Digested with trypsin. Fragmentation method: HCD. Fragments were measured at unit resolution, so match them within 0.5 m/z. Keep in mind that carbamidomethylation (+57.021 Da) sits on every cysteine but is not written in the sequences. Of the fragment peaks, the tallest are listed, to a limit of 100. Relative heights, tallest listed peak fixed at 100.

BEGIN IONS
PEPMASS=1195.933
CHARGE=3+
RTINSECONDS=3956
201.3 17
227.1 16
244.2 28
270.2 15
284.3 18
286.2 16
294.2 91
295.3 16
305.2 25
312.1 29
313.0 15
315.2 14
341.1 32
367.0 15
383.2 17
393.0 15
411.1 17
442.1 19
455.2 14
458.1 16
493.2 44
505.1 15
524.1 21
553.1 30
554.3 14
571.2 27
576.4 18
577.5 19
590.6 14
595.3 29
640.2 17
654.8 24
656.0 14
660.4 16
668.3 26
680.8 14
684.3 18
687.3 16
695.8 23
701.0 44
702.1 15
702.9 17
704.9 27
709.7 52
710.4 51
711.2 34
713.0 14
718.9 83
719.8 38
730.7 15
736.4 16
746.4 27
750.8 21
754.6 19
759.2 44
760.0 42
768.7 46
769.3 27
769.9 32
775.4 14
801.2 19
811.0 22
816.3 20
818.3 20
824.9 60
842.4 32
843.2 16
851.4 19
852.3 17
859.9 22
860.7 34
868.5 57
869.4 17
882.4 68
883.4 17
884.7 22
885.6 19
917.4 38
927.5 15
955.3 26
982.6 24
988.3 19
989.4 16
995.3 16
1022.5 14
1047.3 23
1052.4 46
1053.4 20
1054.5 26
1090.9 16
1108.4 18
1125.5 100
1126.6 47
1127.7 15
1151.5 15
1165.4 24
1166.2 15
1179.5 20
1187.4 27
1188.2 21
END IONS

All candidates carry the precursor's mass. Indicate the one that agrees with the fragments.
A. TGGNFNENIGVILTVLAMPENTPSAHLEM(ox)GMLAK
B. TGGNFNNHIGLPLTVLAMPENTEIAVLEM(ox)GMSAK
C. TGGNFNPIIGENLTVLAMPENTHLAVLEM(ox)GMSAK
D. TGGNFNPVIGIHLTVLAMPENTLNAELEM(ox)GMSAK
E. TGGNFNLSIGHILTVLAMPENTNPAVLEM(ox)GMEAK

Candidate B.

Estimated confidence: 95%
Also possible: TGGNFNNHIGLPLTVLAMPENTEIAVLEMGM(ox)SAK [5%]
Fragment ions (best match): 1125.5 is b11, 718.9 is b14++, 882.4 is y8, 824.9 is b16++, 868.5 is y16++, 1126.6 is b11 isotope, 768.7 is b15++, 1052.4 is y10, 493.2 is y5, 860.7 is b17++, 842.4 is b8, 312.1 is b4-H2O, 769.3 is y7, 955.3 is b9, 668.3 is b13++, 305.2 is y3, 1053.4 is y10 isotope, 640.2 is y6, 883.4 is y8 isotope